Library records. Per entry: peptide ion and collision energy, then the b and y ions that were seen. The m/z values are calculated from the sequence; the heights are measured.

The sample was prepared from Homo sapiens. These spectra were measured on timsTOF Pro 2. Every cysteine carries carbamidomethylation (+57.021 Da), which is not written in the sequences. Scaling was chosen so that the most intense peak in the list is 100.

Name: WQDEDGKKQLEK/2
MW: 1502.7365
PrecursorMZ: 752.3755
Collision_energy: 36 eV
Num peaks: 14
315.145 37 b2+
389.239 76 y3+
430.172 26 b3+
517.298 100 y4+
559.215 26 b4+
645.393 39 y5+
674.242 12 b5+
830.509 17 y7+
945.536 46 y8+
987.453 50 b8+
1074.579 74 y9+
1189.606 77 y10+
1228.596 29 b10+
1317.664 13 y11+

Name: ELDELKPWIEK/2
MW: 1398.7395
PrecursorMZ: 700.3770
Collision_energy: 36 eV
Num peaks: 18
243.134 27 b2+
276.155 6 y2+
358.161 31 b3+
389.239 27 y3+
487.203 78 b4+
575.319 63 y4+
600.288 66 b5+
672.372 100 y5+
728.383 13 b6+
800.466 11 y6+
825.435 39 b7+
913.551 12 y7+
1011.515 24 b8+
1042.593 12 y8+
1124.599 27 b9+
1157.620 36 y9+
1253.641 28 b10+
1270.704 27 y10+

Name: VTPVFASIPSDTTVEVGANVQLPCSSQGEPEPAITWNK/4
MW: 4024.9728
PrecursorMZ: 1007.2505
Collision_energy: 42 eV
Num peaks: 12
298.176 39 b3+
397.245 27 b4+
415.232 13 y7++
447.235 54 y3+
528.280 100 y9++
548.283 27 y4+
615.350 61 b6+
661.367 36 y5+
702.382 53 b7+
815.466 51 b8+
829.457 29 y7+
1055.552 12 y9+

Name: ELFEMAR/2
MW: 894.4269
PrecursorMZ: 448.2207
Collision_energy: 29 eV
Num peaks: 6
246.156 13 y2+
377.197 87 y3+
390.202 13 b3+
506.239 100 y4+
653.308 92 y5+
766.392 36 y6+

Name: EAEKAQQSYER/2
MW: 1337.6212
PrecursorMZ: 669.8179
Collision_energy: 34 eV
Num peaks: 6
458.225 17 b4+
529.262 33 b5+
554.257 75 y4+
682.315 100 y5+
810.374 44 y6+
881.411 96 y7+

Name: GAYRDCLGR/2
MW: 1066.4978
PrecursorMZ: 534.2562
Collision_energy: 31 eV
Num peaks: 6
448.230 21 b4+
505.255 62 y4+
563.257 53 b5+
620.282 100 y5+
723.288 89 b6+
893.393 75 b8+

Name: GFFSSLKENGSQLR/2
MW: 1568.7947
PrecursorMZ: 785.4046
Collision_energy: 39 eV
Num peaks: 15
352.166 34 b3+
416.262 58 y3+
439.198 12 b4+
503.294 64 y4+
526.230 13 b5+
560.315 22 y5+
674.358 39 y6+
767.409 22 b7+
803.401 49 y7+
896.451 11 b8+
931.496 100 y8+
1044.580 61 y9+
1131.612 36 y10+
1218.644 54 y11+
1365.712 11 y12+

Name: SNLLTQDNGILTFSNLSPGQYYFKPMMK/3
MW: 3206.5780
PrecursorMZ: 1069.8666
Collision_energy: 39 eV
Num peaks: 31
315.166 67 b3+
428.250 69 b4+
506.247 84 y4+
529.298 37 b5+
554.272 91 y8++
634.341 26 y5+
657.357 65 b6+
695.338 40 y11++
738.854 28 y12++
772.384 25 b7+
852.418 72 y14++
895.934 66 y15++
944.473 22 y7+
969.468 11 y16++
1019.992 57 y17++
1056.532 44 b10+
1076.534 24 y18++
1107.537 27 y8+
1133.076 43 y19++
1161.587 80 y20++
1169.616 27 b11+
1218.608 28 y21++
1270.664 13 b12+
1276.122 14 y22++
1292.617 11 y10+
1340.151 100 y23++
1389.669 26 y11+
1390.675 82 y24++
1447.217 71 y25++
1476.701 11 y12+
1504.764 11 b14+

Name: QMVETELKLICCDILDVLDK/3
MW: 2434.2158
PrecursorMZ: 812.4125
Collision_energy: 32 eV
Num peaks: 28
260.106 51 b2+
359.175 27 b3+
375.224 84 y3+
474.292 56 y4+
488.217 82 b4+
536.789 22 b9++
545.776 70 y9++
589.265 29 b5+
589.319 27 y5+
593.331 69 b10++
625.791 100 y10++
673.346 62 b11++
702.403 31 y6+
802.923 55 y13++
815.487 13 y7+
831.392 13 b7+
859.465 12 y14++
923.959 99 b15++
923.986 16 y15++
930.514 29 y8+
974.510 27 y16++
1031.007 65 b17++
1039.031 11 y17++
1087.549 30 b18++
1088.566 100 y18++
1090.545 55 y9+
1250.576 47 y10+
1476.744 28 y12+

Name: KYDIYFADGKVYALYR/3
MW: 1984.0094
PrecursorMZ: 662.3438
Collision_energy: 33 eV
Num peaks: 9
451.266 76 y3+
456.769 100 y7++
522.303 39 y4+
651.846 54 y11++
683.340 55 b5+
685.367 66 y5+
784.435 16 y6+
969.552 39 y8+
1084.579 82 y9+

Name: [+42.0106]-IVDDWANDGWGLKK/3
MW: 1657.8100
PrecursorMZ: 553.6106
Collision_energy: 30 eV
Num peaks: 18
344.711 48 y6++
388.292 89 y3+
445.313 31 y4+
459.246 39 y8++
485.224 90 b4+
494.764 93 y9++
587.804 59 y10++
631.393 55 y5+
645.317 49 y11++
688.414 48 y6+
702.831 31 y12++
752.365 100 y13++
803.441 75 y7+
917.484 56 y8+
988.521 38 y9+
1174.600 42 y10+
1289.627 85 y11+
1404.654 77 y12+